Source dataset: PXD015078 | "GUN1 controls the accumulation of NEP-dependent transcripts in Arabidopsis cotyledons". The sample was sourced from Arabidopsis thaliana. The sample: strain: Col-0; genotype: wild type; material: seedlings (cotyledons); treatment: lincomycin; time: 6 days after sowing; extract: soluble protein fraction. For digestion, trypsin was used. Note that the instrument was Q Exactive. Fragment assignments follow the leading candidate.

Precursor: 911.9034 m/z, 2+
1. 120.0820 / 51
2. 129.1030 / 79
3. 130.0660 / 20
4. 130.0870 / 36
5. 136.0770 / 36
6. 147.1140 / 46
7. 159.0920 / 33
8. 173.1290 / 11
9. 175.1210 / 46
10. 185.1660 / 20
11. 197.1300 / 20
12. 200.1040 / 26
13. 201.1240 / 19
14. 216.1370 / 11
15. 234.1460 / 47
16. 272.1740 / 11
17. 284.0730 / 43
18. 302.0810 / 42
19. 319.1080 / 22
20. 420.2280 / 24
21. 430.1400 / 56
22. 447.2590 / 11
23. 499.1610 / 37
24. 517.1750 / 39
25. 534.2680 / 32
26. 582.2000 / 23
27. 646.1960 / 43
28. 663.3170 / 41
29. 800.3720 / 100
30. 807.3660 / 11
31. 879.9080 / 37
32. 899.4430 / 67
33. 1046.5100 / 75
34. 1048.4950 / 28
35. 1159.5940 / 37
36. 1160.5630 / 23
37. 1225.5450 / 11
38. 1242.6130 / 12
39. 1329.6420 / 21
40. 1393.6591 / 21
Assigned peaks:
147.1140	y1
234.1460	y2
420.2280	y3
534.2680	y4
663.3170	y5
800.3720	y6
899.4430	y7
1046.5100	y8
1159.5940	y9
1393.6591	y11
302.0810	b3
430.1400	b4
517.1750	b5
129.1030	y1-H2O
130.0870	y1-NH3
216.1370	y2-H2O
284.0730	b3-H2O
499.1610	b5-H2O
646.1960	b6-H2O
879.9080	precursor-CH4SO++
200.1040	internal AQ
120.0820	immonium F
159.0920	immonium W
Putative peptide: C(pyrocam)SAQSM(ox)LFVHENWSK
Probability: 70%
Competing matches: another sequence or form (confidence 30%)
Precursor neutral mass: 1821.792 Da